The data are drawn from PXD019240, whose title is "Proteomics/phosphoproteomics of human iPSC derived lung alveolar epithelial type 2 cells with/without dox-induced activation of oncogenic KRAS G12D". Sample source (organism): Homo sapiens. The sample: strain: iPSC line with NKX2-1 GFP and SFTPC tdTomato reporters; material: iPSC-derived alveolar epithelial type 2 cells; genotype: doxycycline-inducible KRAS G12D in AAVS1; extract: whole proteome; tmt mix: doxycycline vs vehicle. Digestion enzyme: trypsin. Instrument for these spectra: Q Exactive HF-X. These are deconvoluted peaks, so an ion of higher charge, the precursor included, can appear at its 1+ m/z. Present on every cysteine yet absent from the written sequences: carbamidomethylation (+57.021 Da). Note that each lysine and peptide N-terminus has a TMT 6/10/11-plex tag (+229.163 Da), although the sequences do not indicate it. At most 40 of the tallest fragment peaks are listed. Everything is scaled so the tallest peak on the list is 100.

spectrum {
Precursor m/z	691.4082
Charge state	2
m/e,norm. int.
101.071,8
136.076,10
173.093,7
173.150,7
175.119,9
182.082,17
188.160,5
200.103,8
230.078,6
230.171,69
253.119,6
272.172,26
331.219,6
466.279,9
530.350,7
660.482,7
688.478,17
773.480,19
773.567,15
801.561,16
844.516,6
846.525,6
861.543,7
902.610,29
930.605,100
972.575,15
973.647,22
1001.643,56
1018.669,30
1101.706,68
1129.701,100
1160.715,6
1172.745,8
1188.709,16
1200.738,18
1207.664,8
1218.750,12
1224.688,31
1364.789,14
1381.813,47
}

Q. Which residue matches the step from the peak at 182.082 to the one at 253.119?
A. A difference of 71.037 is observed; it matches alanine (A), residue mass 71.037.

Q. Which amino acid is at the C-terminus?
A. Tyrosine, written Y.

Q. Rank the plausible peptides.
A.
1) TKLEAQAY [near certain, 99%]

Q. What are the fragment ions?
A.
182.082	y1+
253.119	y2+
331.219	b1+
688.478	b2+
801.561	b3+
930.605	b4+
1001.643	b5+
1129.701	b6+
1200.738	b7+
660.482	a2+
773.567	a3+
902.610	a4+
973.647	a5+
1101.706	a6+
1172.745	a7+
1381.813	parent+
200.103	internal AQ
101.071	Q immonium
136.076	Y immonium
230.171	whole tag